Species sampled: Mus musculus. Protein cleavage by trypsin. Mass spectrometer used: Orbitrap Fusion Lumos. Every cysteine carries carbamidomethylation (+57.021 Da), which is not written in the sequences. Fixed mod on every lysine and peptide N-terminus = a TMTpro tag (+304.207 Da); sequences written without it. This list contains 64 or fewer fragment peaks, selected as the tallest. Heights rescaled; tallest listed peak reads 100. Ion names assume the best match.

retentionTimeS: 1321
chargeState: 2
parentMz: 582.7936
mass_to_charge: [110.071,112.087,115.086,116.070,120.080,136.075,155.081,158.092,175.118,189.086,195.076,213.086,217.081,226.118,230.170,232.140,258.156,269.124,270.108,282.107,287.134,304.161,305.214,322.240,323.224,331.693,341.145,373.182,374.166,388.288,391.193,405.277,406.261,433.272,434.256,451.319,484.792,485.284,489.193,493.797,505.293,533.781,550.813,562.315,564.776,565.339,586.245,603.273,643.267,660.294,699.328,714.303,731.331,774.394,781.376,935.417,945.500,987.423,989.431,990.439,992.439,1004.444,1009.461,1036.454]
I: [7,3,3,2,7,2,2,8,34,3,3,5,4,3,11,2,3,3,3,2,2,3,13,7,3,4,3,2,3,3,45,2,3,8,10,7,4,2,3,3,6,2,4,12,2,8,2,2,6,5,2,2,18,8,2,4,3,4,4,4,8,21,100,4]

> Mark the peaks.
* 175.118 = y1
* 304.161 = y2
* 391.193 = y3
* 603.273 = y5
* 660.294 = y6
* 731.331 = y7
* 434.256 = b1
* 505.293 = b2
* 562.315 = b3
* 774.394 = b5
* 158.092 = y1-NH3
* 287.134 = y2-NH3
* 373.182 = y3-H2O
* 374.166 = y3-NH3
* 489.193 = y4-NH3
* 586.245 = y5-NH3
* 643.267 = y6-NH3
* 714.303 = y7-NH3
* 406.261 = a1
* 226.118 = internal AGP
* 270.108 = internal GPD
* 341.145 = internal AGPD
* 112.087 = immonium R-NH3
* 305.214 = tag ion

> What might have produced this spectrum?
EAGPDSER (99%)

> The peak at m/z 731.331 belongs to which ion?
What appears at m/z 731.331 is y7, namely the last 7 residues (AGPDSER), charge 1+.

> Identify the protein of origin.
Fanconi anemia, complementation group B (Fancb, Q3TEX6), residues 539 to 546.